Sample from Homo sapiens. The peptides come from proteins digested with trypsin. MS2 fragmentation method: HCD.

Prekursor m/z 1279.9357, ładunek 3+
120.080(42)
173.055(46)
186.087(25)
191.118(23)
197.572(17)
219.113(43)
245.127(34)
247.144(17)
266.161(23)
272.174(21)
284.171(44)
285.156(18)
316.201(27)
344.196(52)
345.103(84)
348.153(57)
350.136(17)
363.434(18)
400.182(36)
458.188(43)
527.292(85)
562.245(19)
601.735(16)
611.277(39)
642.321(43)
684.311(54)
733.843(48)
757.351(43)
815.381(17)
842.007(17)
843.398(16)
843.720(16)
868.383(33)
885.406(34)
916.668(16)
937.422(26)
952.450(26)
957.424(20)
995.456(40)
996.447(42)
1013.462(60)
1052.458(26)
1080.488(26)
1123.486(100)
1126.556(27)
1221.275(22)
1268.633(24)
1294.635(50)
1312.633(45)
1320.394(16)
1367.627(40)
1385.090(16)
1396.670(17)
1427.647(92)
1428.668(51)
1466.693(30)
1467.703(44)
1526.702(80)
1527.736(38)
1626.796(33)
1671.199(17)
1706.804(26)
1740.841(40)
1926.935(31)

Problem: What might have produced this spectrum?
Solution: (+43.01)-EGDLSTKYDAPFVFAEVNADVVDWIQQDDGSVHK (confidence 0.99)

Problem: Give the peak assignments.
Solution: 284.171: y2+, 527.292: y5+, 642.321: y6+, 757.351: y7+, 885.406: y8+, 1013.462: y9+, 1126.556: y10+, 1312.633: y11+, 1427.647: y12+, 1526.702: y13+, 1740.841: y15+, 173.055: b1+, 345.103: b3+, 458.188: b4+, 937.422: b8+, 1052.458: b9+, 1123.486: b10+, 562.245: b10++, 1367.627: b12+, 684.311: b12++, 1466.693: b13+, 733.843: b13++, 266.161: y2-H2O+, 868.383: y8-NH3+, 995.456: y9-H2O+, 996.447: y9-NH3+, 1294.635: y11-H2O+, 186.087: internal NA, 191.118: internal FA-CO, 219.113: internal FA, 245.127: internal PF, 247.144: internal FV, 285.156: internal VNA, 344.196: internal PFV, 348.153: internal FAE, 350.136: internal YDA, 400.182: internal VNAD, 120.080: imm F, 1467.703: b13+ 13C

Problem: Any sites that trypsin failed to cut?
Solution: Cleavage did not occur after K7; the total is 1.

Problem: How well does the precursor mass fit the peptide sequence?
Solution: The theoretical value, m/z 1279.9341, yields a relative error of +1.2 ppm.

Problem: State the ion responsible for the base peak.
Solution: m/z 1123.486 = b10+; the first 10 residues (EGDLSTKYDA), charge 1+.

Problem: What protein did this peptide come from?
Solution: Protein-glutamine gamma-glutamyltransferase 2 (TGM2, P21980), residues 381 to 414.